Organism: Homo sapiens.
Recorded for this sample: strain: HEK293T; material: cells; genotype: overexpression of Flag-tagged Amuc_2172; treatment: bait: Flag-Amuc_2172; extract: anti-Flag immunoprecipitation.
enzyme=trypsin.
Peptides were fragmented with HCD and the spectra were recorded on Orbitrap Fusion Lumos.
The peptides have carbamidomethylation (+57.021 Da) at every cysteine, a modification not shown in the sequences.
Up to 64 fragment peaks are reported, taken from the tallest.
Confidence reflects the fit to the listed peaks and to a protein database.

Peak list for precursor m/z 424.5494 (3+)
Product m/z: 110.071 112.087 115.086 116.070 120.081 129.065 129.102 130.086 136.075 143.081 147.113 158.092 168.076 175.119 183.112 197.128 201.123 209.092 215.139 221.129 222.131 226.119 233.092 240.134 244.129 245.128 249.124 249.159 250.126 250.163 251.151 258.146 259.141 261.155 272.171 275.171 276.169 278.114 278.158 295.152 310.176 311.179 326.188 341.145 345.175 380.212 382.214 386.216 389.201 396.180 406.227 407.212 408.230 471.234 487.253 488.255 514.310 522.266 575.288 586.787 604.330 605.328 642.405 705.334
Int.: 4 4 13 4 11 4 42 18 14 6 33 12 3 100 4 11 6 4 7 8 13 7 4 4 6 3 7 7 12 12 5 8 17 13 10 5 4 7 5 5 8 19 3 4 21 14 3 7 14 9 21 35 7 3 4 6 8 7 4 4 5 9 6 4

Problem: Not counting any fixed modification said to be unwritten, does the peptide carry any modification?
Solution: No.

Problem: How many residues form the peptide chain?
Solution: 11 residues in total.

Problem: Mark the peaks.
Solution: y1 +R at 175.119 | y2 +P at 272.171 | y3 +N at 386.216 | y4 +K at 514.310 | y5 +K at 642.405 | y9^2+ at 522.266 | y10^2+ +E at 586.787 | y1-17 at 158.092 | a2 at 201.123 | a3 at 258.146 | immonium R-17 at 112.087

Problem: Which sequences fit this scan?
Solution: VEGDNDKKNPR [99%]

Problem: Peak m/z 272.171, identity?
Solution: Peak at m/z 272.171, assigned y2: the last 2 residues (PR), charge 1+.

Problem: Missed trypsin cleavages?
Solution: Yes; the enzyme missed 2, after K7 and K8.

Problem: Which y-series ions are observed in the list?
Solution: y1, y2, y3, y4, y5, y9 and y10.

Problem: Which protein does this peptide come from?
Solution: RNA-binding protein FXR2 (FXR2, P51116), residues 328 to 338.